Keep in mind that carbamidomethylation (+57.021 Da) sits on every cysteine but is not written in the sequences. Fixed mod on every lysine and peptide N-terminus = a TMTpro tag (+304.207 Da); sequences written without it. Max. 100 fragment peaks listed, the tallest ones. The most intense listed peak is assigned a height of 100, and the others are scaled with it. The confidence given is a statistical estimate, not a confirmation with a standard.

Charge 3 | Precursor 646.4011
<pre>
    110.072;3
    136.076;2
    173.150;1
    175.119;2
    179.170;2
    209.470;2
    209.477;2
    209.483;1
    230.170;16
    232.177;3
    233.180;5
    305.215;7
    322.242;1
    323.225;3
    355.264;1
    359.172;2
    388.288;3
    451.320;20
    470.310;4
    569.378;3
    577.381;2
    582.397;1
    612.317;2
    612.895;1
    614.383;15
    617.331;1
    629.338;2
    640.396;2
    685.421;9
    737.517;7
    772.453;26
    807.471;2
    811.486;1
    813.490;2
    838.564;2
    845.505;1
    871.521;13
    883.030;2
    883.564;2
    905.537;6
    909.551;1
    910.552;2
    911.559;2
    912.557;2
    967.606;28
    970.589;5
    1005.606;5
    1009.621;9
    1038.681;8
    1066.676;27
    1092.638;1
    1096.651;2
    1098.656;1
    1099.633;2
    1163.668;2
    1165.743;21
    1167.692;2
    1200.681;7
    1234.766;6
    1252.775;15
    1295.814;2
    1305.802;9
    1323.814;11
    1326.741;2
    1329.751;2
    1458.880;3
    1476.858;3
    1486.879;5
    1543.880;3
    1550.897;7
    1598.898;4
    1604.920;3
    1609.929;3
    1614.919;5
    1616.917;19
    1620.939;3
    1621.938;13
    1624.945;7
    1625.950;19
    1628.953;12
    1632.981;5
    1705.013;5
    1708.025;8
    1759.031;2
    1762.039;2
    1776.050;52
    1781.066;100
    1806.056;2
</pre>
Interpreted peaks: 136.076 (imm(Y)) | 305.215 (cleaved tag) | 451.320 (y1+) | 614.383 (y2+) | 640.396 (prec-H2O+++) | 685.421 (y3+) | 737.517 (b1+) | 772.453 (y4+) | 838.564 (b2+) | 871.521 (y5+) | 967.606 (b3+) | 970.589 (y6+) | 1038.681 (a4+) | 1066.676 (b4+) | 1099.633 (y7+) | 1165.743 (b5+) | 1200.681 (y8+) | 1234.766 (b6-H2O+) | 1252.775 (b6+) | 1295.814 (a7+) | 1305.802 (b7-H2O+) | 1323.814 (b7+) | 1458.880 (a8+) | 1486.879 (b8+)
Candidate: KTEVVSAYK [99%]
Modified residues: only the fixed ones; Elemental formula: C70[13C]21H152N14[15N]6O24; Monoisotopic mass: 1936.1815 Da; Mass error: -0.0 ppm; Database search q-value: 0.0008; Organism: Python bivittatus; Neutral mass: 1936.181 Da; Cleavage: one end was not made by the enzyme; Order not fixed by the main ion series: none

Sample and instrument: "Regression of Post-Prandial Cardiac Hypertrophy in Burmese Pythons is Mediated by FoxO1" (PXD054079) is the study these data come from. Derived from Python bivittatus. Sample details: material: heart ventricle tissue; mixed: pooled feeding timepoints (TMT multiplex). Enzyme used for proteolysis: trypsin. Source instrument: Q Exactive HF-X. Charge deconvolution was applied to those fragments whose charge was readable.